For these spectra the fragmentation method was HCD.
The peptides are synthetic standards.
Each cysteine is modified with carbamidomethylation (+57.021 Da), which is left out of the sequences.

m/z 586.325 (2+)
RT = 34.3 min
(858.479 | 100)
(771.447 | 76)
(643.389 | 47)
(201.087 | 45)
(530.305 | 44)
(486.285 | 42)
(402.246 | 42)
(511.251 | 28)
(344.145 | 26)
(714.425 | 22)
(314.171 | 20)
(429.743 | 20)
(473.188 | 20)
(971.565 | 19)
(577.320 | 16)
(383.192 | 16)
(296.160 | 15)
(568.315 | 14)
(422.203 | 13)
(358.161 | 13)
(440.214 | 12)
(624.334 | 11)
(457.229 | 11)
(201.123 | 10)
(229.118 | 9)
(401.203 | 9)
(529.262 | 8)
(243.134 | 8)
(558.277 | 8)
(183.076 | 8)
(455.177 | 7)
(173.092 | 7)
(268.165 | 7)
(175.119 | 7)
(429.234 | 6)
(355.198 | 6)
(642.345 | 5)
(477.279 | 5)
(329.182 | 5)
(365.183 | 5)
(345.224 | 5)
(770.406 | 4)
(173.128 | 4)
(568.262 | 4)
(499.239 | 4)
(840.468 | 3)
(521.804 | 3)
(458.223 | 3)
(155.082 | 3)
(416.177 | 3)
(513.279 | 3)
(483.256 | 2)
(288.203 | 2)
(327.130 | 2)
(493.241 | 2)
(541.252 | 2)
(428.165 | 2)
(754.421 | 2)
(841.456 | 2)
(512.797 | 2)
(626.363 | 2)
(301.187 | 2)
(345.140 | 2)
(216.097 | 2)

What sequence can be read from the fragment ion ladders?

The neutral mass of the precursor (m/z 586.325, 2+) is 1170.635 Da.

The y-ion series, read from the C-terminus, with a start of 19.018 (water plus a proton):
y1 175.119: +156.101 = R
y2 288.203: +113.084 = L/I
y3 345.224: +57.021 = G
y4 402.246: +57.022 = G
y5 530.305: +128.059 = Q
y6 643.389: +113.084 = L/I
y7 714.425: +71.036 = A
y8 771.447: +57.022 = G
y9 858.479: +87.032 = S
y10 971.565: +113.086 = L/I
Intact peptide (MH+) less the final y ion: 200.08 = possibly A + E (order not shown)

b series, read from the N-terminus, starting from a proton (1.007):
b2 201.087: +200.080 = possibly A + E (order not shown)
b3 314.171: +113.084 = L/I
b4 401.203: +87.032 = S
b5 458.223: +57.020 = G
b6 529.262: +71.039 = A
b7 642.345: +113.083 = L/I
b8 770.406: +128.061 = Q

The steps fix <200.080>LSGALQGGLR, where a mass stands for residues that they leave open. I and L are not distinguished.

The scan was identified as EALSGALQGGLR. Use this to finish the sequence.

Gap 200.080 -> EA (200.080)
Whole peptide: calculated 1170.636 Da, measured 1170.635.

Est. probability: 99%
Fragment annotation:
mz,ion
175.119,y1
288.203,y2
345.224,y3
402.246,y4
530.305,y5
643.389,y6
714.425,y7
771.447,y8
858.479,y9
429.743,y9++
971.565,y10
486.285,y10++
521.804,y11++
201.087,b2
314.171,b3
401.203,b4
458.223,b5
529.262,b6
642.345,b7
770.406,b8
513.279,y5-NH3
626.363,y6-NH3
754.421,y8-NH3
840.468,y9-H2O
841.456,y9-NH3
477.279,y10-H2O++
512.797,y11-H2O++
183.076,b2-H2O
296.160,b3-H2O
383.192,b4-H2O
440.214,b5-H2O
511.251,b6-H2O
624.334,b7-H2O
173.092,a2
577.320,parent-H2O++
173.128,internal LS-CO
201.123,internal LS
216.097,internal SGA
329.182,internal ALSG